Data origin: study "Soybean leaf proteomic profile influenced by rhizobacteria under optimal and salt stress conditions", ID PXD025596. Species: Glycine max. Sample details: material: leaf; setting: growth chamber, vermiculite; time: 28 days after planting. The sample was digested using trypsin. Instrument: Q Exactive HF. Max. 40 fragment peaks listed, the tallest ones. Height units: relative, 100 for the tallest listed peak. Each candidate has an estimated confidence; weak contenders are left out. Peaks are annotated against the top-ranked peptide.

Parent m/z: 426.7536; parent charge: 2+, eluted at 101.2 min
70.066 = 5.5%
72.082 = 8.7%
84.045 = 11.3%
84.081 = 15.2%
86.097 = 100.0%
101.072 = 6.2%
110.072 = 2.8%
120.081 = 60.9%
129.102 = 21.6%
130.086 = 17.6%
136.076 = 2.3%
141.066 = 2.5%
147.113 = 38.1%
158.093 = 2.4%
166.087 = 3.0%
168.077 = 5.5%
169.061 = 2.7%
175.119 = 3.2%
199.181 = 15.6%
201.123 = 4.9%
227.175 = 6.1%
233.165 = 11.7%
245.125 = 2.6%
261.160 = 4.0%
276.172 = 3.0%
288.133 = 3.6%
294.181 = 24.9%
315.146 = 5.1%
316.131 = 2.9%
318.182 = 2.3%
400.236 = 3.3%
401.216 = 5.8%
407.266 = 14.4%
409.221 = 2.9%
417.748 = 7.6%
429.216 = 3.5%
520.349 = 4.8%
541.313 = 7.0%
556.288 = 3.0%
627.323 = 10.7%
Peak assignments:
mz,ion
84.045,imm Q-NH3
84.081,imm K-NH3
86.097,imm L/I
101.072,a1
120.081,imm F
129.102,y1-H2O
130.086,y1-NH3
147.113,y1
158.093,a2
168.077,b2-H2O
169.061,b2-NH3
199.181,internal-IL-CO
227.175,internal-IL
233.165,internal-FI-CO
261.160,internal-FI
276.172,y2-H2O
294.181,y2
315.146,b3-H2O
316.131,b3-NH3
318.182,internal-GFI
407.266,y3
417.748,precursor-H2O(2+)
429.216,b4-NH3
520.349,y4
541.313,b5-H2O
Sequence: QGFILFK 99%
Mods: none | Calculated mass: 851.4905 Da | Mass error: +2.5 ppm | Explained intensity: 86% | Backbone bonds with an ion: 4 of 6 | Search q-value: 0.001 | Residues the ladder does not order: Q1-F3